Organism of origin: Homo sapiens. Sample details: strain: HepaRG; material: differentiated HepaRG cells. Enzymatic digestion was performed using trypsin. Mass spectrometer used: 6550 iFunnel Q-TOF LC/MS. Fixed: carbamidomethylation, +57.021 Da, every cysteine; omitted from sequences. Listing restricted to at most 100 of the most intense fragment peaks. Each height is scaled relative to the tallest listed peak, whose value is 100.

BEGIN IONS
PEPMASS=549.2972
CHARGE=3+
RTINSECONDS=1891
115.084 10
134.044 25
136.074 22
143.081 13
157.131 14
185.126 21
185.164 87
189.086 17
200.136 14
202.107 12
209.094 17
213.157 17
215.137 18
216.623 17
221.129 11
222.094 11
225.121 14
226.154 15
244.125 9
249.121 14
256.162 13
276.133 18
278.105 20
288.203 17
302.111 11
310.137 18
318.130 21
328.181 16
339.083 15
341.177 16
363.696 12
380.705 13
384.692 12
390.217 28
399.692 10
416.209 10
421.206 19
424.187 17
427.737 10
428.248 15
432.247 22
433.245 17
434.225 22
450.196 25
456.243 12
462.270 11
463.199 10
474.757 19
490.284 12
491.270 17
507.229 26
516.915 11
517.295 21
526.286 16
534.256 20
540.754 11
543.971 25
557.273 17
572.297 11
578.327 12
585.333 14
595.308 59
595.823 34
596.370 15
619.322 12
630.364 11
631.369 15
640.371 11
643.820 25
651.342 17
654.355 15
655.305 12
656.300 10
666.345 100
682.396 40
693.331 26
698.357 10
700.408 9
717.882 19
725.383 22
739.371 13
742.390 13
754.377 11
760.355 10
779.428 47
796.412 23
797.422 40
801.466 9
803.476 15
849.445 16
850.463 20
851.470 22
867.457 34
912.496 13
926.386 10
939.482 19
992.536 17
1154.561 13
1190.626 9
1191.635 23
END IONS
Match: VINEPTAAALAYGLDK
Confidence: 0.99
Modifications: none
Formula: C74H120N18O24
Mass error: -1.5 ppm
Matched intensity: 35%
Organism: Homo sapiens
Observed mass: 1644.870 Da
Peak annotations: 136.074 = immonium Y | 185.164 = a(2) | 213.157 = b(2) | 216.623 = y(4)^2 | 244.125 = y(2)-H2O | 390.217 = y(7)^2 | 428.248 = a(4) | 432.247 = y(4) | 456.243 = b(4) | 595.308 = y(5) | 595.823 = y(12)^2 | 651.342 = y(13)-H2O^2 | 654.355 = b(6) | 666.345 = y(6) | 725.383 = b(7) | 779.428 = y(7) | 796.412 = b(8) | 849.445 = b(9)-H2O | 850.463 = y(8) | 851.470 = y(8) iso1 | 867.457 = b(9) | 992.536 = y(10) | 1190.626 = y(12)